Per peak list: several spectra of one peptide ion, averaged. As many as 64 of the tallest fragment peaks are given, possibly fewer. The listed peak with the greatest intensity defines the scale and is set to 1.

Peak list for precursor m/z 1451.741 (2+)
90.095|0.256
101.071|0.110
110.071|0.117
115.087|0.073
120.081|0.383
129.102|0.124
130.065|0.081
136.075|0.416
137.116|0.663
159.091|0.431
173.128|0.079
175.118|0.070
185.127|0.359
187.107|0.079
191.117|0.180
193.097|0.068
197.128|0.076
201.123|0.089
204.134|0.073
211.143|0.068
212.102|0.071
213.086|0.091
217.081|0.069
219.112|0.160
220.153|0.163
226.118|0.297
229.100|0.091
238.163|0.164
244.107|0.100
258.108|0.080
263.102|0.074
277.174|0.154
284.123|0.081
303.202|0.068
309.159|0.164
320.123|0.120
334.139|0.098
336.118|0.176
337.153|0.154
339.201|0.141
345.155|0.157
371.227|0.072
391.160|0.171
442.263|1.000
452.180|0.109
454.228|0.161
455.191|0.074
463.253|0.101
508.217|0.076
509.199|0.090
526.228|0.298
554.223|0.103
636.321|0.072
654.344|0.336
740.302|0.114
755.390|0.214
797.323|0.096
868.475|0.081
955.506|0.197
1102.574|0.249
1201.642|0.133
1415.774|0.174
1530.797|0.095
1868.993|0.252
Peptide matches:
* AFDGYWGTK[+8.0142]PQIDTLVFSITPDASVR[+10.0083]	very high
Bond coverage: 18 of 25 | Protein's organism: Escherichia coli | Order taken from the database: A1-F2, T8-K9, P10-I12, T14-L15, P21-D22, S24-V25
Assignments: [(101.071, "imm Q"), (120.081, "imm F"), (136.075, "imm Y"), (159.091, "imm W"), (173.128, "int(SI-CO)"), (185.127, "y1"), (187.107, "int(SV)"), (191.117, "a2"), (201.123, "int(SI)"), (213.086, "int(PD)"), (217.081, "int(DT)"), (219.112, "b2"), (220.153, "int(TK[+8.0142]-H2O)"), (226.118, "int(PQ)"), (238.163, "int(TK[+8.0142])"), (244.107, "int(WG)"), (263.102, "int(FD)"), (284.123, "int(PDA)"), (320.123, "int(FDG)"), (334.139, "b3"), (336.118, "int(DGY)"), (339.201, "int(PQI)"), (345.155, "int(WGT)"), (371.227, "y3"), (391.160, "b4"), (442.263, "y4"), (454.228, "int(PQID)"), (508.217, "int(YWGT)"), (526.228, "a5"), (554.223, "b5"), (654.344, "y6"), (740.302, "b6"), (755.390, "y7"), (797.323, "b7"), (868.475, "y8"), (955.506, "y9"), (1102.574, "y10"), (1201.642, "y11"), (1415.774, "y13"), (1530.797, "y14"), (1868.993, "y17")]

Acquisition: The sample derives from Escherichia coli. The method of fragmentation was HCD.